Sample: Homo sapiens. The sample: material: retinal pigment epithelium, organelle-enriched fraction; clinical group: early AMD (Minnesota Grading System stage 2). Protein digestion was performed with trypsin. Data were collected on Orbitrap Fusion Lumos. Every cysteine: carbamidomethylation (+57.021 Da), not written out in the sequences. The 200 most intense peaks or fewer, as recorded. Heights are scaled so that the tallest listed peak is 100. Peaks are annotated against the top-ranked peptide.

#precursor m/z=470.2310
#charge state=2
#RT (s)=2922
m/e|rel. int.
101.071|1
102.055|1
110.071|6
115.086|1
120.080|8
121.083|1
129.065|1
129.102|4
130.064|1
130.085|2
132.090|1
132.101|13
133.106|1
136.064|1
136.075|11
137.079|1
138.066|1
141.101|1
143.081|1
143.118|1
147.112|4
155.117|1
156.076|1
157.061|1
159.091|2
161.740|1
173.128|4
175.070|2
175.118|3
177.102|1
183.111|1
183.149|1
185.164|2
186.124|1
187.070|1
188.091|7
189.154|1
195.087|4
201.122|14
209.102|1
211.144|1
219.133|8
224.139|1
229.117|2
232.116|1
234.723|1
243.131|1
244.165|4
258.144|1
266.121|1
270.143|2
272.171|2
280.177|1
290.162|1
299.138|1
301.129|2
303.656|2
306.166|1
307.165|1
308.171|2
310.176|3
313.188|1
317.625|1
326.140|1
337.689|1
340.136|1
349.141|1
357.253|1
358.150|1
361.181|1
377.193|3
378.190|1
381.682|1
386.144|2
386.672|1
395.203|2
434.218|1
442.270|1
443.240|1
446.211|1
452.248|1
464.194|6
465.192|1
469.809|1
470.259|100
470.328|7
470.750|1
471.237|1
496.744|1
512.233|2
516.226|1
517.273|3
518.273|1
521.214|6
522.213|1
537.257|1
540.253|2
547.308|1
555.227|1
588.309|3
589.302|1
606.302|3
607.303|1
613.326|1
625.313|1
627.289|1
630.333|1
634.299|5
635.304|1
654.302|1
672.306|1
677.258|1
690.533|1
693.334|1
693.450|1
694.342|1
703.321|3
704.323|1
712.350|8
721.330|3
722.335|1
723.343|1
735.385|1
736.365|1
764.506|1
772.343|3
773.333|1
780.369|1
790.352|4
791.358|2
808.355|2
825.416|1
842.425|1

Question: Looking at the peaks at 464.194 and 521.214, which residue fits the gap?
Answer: Spacing 57.020 -> glycine (G), residue mass 57.021.

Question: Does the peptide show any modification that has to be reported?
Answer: No reportable modification.

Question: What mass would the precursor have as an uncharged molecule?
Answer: By the relation M = (m/z − 1.00728) × 2, M is 938.447 Da.

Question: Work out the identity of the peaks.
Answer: 132.101 y1 +L | 219.133 y2 +S | 306.166 y3 +S | 613.326 y6 +HGL | 307.165 y6^2+ | 464.194 b3 +YYH | 521.214 b4 +G | 634.299 b5 +L | 721.330 b6 +S | 808.355 b7 +S | 201.122 y2-H2O | 703.321 b6-H2O | 790.352 b7-H2O | 299.138 a2 | 606.302 a5 | 693.334 a6 | 780.369 a7 | 258.144 internal GLS | 308.171 internal HGL | 358.150 internal YHG | 395.203 internal HGLS | 471.237 internal YHGL | 110.071 H immonium | 136.075 Y immonium | 133.106 y1 M+1 | 137.079 Y immonium M+1 | 522.213 b4 M+1 | 607.303 a5 M+1 | 635.304 b5 M+1 | 694.342 a6 M+1 | 704.323 b6-H2O M+1 | 722.335 b6 M+1 | 723.343 b6 M+2 | 791.358 b7-H2O M+1

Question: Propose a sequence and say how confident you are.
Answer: YYHGLSSL
Posterior probability: 98%

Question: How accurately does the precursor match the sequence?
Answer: Taking 470.2322 as the calculated m/z, the error equals -2.5 ppm.

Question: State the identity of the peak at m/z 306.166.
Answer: m/z 306.166 = y3; the last 3 residues (SSL), charge 1+.